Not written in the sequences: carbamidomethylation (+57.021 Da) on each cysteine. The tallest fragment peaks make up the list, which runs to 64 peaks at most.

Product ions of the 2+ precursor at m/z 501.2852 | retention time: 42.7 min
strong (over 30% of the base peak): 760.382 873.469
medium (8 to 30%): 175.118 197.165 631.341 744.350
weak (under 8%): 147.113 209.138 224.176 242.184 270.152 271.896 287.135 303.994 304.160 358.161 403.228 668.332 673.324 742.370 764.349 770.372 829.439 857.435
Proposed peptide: KIEEVVER [near certain, 99%]
Modifications: none
Elemental formula: C43H76N12O15
Theoretical neutral mass: 1000.5553 Da
Mass error: +0.5 ppm
Matched intensity: 73%
Backbone bonds with an ion: 6 of 7
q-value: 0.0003
Precursor neutral mass: 1000.556 Da
Stretches of unproven order: E4-V5
Ions assigned: y1+ = 175.118, y2+ = 304.160, y3+ = 403.228, y5+ = 631.341, y6+ = 760.382, y7+ = 873.469, b2+ = 242.184, y2-NH3+ = 287.135, y6-H2O+ = 742.370, b2-H2O+ = 224.176, EEV internal = 358.161

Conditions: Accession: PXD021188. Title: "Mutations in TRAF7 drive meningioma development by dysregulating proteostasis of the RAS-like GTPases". The analysed material came from Homo sapiens. Conditions of this sample: material: primary meningeal cells; extract: tryptic digest, total proteome. Peptides were produced with trypsin as the protease. For these measurements the instrument was Q Exactive HF.